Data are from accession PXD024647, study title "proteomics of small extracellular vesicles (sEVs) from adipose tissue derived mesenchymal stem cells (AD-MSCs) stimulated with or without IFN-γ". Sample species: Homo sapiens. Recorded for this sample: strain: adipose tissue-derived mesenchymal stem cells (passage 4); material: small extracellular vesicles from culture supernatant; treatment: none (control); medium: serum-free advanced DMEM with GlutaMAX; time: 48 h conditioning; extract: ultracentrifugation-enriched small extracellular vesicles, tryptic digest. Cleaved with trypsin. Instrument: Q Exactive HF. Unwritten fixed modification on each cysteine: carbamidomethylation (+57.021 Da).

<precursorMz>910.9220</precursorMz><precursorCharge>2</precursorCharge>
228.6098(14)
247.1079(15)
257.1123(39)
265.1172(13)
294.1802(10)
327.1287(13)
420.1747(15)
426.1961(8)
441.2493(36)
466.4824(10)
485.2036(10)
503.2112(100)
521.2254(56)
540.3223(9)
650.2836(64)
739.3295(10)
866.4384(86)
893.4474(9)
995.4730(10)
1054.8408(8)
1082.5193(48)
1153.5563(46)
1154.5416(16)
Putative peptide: [Formyl]-EVYTFASEPNDVFFK (prob. 90%)
Formula: C86H117N17O27
Theoretical neutral mass: 1819.8305 Da
Matched intensity: 90%
Bonds covered: 10 of 14
Protein: Collagen alpha-3(VI) chain (COL6A3, P12111)
Stretches of unproven order: E1-V2, P9-D11, F14-K15
Explained peaks: 294.18 (y2 +FK); 441.25 (y3 +F); 540.32 (y4 +V); 866.44 (y7 +PND); 995.47 (y8 +E); 1082.52 (y9 +S); 1153.56 (y10 +A); 257.11 (b2 +[Formyl]-EV); 420.17 (b3 +Y); 521.23 (b4 +T); 739.33 (b6 +FA); 503.21 (b4-H2O); 650.28 (b5-H2O); 247.11 (internal YT-H2O); 265.12 (internal YT); 327.13 (internal PND); 426.20 (internal PNDV)